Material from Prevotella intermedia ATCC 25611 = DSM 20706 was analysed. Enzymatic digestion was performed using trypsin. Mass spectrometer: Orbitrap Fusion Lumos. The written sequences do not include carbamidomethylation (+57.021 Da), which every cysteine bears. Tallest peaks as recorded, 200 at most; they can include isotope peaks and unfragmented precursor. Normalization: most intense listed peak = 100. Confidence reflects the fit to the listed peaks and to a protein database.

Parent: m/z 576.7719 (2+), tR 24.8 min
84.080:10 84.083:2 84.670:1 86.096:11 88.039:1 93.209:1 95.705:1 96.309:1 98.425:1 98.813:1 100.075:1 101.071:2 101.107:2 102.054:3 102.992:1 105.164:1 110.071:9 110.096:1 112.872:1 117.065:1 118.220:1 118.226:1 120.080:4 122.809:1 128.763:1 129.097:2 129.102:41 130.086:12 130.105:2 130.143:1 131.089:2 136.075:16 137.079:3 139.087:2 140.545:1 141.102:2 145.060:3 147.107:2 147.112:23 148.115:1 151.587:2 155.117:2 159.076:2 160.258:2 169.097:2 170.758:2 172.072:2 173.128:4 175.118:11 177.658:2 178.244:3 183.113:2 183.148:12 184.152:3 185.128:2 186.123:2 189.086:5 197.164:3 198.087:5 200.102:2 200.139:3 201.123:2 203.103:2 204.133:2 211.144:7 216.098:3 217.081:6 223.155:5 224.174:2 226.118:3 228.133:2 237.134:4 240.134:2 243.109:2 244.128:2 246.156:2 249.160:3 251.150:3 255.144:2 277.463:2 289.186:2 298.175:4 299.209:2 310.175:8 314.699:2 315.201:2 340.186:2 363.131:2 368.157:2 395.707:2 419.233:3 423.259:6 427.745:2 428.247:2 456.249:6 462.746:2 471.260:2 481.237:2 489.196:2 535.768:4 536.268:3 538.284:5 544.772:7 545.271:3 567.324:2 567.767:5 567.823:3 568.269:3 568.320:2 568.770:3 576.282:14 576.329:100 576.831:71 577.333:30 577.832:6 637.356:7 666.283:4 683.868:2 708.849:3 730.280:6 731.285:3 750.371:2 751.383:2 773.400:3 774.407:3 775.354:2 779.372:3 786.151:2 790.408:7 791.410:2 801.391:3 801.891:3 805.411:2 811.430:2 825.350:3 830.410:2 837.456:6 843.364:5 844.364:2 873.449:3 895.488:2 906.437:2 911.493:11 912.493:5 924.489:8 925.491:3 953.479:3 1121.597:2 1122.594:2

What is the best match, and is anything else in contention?
GSAM[Oxidation]H[Oxidation]VDLYK, 90%

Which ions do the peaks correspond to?
129.102 = y1-H2O, 147.112 = y1, 136.075 = imm. Y, 130.086 = y1-NH3, 86.096 = imm. L/I, 84.080 = imm. K-NH3, 110.071 = imm. H, 310.175 = y2, 790.408 = y6, 544.772 = precursor-CH4SO++, 637.356 = y5, 730.280 = b7, 423.259 = y3, 843.364 = b8, 567.767 = precursor-H2O++, 538.284 = y4, 198.087 = b3-H2O, 666.283 = b7-CH4SO, 873.449 = y7-CH4SO, 545.271 = precursor-CH4SO++ 13C, 568.269 = precursor-H2O++ 13C, 145.060 = b2, 731.285 = b7 13C, 216.098 = b3, 137.079 = imm. Y 13C, 825.350 = b8-H2O, 568.770 = precursor-H2O++ 13C2, 791.410 = y6 13C, 844.364 = b8 13C, 363.131 = b4, 481.237 = int(H[Oxidation]VDL), 368.157 = int(H[Oxidation]VD), 130.105 = y1-H2O 13C, 101.107 = imm. K, 395.707 = y6++, 131.089 = y1-NH3 13C, 148.115 = y1 13C, 117.065 = a2, 88.039 = imm. D

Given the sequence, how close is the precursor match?
Since the calculated m/z is 576.7713, the error works out to +1.0 ppm.

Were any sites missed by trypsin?
None.